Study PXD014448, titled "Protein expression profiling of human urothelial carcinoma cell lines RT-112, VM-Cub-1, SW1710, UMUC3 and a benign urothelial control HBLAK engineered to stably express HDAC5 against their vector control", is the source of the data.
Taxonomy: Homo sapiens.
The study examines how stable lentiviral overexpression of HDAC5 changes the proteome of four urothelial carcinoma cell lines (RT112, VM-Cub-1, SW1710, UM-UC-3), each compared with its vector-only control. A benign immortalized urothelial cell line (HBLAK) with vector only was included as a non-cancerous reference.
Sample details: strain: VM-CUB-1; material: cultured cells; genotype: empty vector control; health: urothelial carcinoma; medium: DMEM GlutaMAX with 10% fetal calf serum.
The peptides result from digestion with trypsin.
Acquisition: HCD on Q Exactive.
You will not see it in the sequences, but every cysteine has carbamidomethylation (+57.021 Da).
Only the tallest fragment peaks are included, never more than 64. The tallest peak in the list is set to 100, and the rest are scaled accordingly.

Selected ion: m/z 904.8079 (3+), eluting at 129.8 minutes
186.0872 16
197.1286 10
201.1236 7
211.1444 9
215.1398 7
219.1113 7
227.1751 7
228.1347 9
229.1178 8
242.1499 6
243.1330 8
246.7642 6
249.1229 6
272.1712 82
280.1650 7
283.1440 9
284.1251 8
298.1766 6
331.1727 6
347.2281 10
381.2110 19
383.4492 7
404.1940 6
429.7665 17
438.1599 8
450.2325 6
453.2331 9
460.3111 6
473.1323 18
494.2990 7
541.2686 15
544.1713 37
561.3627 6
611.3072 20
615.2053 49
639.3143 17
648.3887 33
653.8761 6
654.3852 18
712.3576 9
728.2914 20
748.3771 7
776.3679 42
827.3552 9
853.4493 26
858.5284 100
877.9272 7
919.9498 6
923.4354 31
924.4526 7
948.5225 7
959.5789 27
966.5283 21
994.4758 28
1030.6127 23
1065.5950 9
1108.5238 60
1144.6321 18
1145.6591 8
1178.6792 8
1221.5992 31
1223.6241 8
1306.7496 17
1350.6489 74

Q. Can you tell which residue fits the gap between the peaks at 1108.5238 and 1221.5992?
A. The two peaks differ by 113.0754; this matches leucine or isoleucine (L/I), residue mass 113.0841.

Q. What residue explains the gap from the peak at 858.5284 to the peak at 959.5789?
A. That is a gap of 101.0505, so it matches threonine (T) (residue mass 101.0477).

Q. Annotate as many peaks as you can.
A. 347.2281 is y3 +SLK, 460.3111 is y4 +L, 561.3627 is y5 +T, 648.3887 is y6 +S, 858.5284 is y8 +PL, 429.7665 is y8++, 959.5789 is y9 +T, 1030.6127 is y10 +A, 453.2331 is b4, 639.3143 is b5 +W, 776.3679 is b6 +H, 923.4354 is b7 +F, 994.4758 is b8 +A, 1108.5238 is b9 +N, 1221.5992 is b10 +L, 611.3072 is b10++, 1350.6489 is b11 +E, 197.1286 is a2, 748.3771 is a6, 186.0872 is int(AN), 201.1236 is int(LS), 211.1444 is int(PL), 215.1398 is int(TL), 219.1113 is int(FA), 227.1751 is int(IL), 228.1347 is int(NL), 229.1178 is int(LD), 243.1330 is int(LE), 280.1650 is int(PLS-H2O), 298.1766 is int(PLS), 404.1940 is int(FANA)

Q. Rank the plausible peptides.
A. [-17.0265]-QILDWHFANLEFANATPLSTLSLK (prob. 99%)